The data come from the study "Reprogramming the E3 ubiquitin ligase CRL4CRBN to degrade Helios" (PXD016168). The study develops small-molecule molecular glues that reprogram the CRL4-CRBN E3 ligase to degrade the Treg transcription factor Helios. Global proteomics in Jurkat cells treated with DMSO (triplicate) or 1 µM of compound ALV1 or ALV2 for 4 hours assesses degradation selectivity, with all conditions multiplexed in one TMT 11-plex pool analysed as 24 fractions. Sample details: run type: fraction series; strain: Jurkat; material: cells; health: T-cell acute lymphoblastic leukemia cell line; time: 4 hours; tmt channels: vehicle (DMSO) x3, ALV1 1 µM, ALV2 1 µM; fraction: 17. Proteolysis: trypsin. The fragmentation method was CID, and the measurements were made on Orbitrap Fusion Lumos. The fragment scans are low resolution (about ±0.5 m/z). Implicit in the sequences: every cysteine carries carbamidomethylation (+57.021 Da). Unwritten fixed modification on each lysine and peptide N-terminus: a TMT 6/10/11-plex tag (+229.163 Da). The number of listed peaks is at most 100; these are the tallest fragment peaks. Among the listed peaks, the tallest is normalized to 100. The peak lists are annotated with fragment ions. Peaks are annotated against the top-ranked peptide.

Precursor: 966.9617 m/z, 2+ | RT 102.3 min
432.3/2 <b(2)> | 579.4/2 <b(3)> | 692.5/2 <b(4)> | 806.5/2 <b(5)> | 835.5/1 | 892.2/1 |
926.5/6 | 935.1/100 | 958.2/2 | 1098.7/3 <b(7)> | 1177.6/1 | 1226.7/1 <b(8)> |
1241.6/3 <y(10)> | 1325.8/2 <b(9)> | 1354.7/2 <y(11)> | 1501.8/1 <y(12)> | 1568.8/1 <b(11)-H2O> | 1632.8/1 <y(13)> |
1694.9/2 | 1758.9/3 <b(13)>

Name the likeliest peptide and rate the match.
AMFINYEQVNM[Oxidation]GDR
Confidence: confident, 99%

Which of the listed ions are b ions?
b2, b3, b4, b5, b7, b8, b9 and b13.

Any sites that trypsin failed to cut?
No.

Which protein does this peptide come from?
Leucine carboxyl methyltransferase 1 (LCMT1, Q9UIC8), residues 223 to 236.